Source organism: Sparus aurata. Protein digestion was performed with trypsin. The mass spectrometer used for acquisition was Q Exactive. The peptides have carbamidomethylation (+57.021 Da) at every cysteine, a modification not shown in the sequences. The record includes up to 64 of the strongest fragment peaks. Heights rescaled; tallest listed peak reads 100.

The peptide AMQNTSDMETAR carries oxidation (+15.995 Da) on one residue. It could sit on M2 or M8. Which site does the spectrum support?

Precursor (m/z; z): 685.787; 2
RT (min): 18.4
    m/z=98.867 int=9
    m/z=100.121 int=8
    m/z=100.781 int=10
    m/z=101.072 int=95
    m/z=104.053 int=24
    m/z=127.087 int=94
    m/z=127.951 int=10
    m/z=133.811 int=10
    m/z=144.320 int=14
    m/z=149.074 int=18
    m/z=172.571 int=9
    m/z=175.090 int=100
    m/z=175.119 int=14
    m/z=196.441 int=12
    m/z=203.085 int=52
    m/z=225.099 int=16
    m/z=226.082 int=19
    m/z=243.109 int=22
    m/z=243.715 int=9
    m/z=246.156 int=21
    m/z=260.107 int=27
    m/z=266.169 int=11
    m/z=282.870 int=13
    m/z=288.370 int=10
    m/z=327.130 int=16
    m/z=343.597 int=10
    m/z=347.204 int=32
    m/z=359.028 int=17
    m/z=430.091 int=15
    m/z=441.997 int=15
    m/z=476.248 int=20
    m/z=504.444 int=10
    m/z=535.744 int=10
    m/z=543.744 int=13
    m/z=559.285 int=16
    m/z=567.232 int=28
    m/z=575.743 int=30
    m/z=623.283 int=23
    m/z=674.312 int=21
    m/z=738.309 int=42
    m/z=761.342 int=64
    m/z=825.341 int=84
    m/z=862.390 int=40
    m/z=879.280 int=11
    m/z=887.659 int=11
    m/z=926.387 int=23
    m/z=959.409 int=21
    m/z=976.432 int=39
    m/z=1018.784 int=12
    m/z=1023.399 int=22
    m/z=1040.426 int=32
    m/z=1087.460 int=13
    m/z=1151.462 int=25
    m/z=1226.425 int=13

b2 at 203.085, y6 at 738.309 and y7 at 825.341 can be matched with the modification on M8, but not with it on M2. The peptide is AMQNTSDM(+15.99)ETAR, with the modification on M8.

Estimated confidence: 99%
Ions assigned:
imm(Q): 101.072
imm(M): 104.053
a2: 175.090
y1: 175.119
b2: 203.085
int QN: 243.109
y2: 246.156
int MQ: 260.107
y3: 347.204
y4: 476.248
y5-CH4SO: 559.285
y10-H2O++: 575.743
y5: 623.283
y6-CH4SO: 674.312
y6: 738.309
y7-CH4SO: 761.342
y7: 825.341
y8-CH4SO: 862.390
y8: 926.387
y9-CH4SO: 976.432
y9-NH3: 1023.399
y9: 1040.426
y10-NH3: 1151.462